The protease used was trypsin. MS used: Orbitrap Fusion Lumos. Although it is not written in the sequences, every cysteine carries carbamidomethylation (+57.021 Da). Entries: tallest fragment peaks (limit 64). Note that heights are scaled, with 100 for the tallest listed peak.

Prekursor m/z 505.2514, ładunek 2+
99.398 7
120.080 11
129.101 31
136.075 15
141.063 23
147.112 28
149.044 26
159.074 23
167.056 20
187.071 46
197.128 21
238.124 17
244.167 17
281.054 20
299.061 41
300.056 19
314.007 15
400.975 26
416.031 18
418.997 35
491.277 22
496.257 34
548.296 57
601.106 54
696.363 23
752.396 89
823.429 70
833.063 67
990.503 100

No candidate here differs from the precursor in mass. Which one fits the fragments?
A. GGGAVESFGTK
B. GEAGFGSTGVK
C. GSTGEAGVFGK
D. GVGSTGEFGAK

B fits best. Matched b and y fragment ions: 1 for A, 6 for B, 1 for C and 1 for D.

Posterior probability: 0.99
Ions assigned:
752.396  y8
823.429  y9
548.296  y6
187.071  b2
129.101  y1-H2O
147.112  y1
159.074  a2
491.277  y5
120.080  immonium F